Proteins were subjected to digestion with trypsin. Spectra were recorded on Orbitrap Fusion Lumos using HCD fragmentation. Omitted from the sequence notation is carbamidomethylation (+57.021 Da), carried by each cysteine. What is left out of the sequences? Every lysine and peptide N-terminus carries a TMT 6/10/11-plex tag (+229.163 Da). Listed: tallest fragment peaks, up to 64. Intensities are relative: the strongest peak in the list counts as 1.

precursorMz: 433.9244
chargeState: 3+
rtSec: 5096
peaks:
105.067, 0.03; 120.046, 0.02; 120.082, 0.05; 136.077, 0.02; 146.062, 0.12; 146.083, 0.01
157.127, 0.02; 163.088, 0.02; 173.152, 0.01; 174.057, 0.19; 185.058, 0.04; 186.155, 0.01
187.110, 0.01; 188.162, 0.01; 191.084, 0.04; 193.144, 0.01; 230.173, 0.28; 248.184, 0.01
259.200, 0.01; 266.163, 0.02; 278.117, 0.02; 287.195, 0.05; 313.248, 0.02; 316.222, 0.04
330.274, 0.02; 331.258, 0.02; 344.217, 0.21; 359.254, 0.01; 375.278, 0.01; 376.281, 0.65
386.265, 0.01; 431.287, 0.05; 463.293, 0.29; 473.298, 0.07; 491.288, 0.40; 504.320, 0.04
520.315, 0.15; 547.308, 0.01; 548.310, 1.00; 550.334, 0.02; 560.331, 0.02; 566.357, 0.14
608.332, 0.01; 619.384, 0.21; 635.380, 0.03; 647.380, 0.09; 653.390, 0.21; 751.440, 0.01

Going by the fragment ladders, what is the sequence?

At charge 3+, a precursor m/z of 433.9244 gives a neutral mass of 1298.751 Da.

y series | from C-terminus | start H2O + H+ (19.018):
y1 376.281: +357.263 = K(+229.16)
y2 566.357: +190.076 = W(+3.99)
y3 653.390: +87.033 = S
From: last y ion; to: whole peptide (MH+); difference: 646.37 = residues not identified by this step

b-ion ladder, read starting at the N-terminus, from a single proton (1.007):
b1 287.195: +286.188 = G with the terminal +229.16
b2 344.217: +57.022 = G
b3 491.288: +147.071 = F
b4 548.310: +57.022 = G
b5 647.380: +99.070 = V
Gap between the last b ion and the whole peptide (MH+, less water): 634.37 = residues not identified by this step

Calculated mass 1298.739 Da; matched peptide GGFGVSW(kyn)K.

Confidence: 90%
Ion assignments:
548.310  b4
376.281  y1
491.288  b3
463.293  a3
230.173  tag ion
653.390  y3
344.217  b2
619.384  a5
520.315  a4
566.357  y2
647.380  b5
287.195  b1
120.082  imm F
316.222  a2
635.380  y3-H2O
278.117  SW(kyn) internal
359.254  y1-NH3
259.200  a1
187.110  VS internal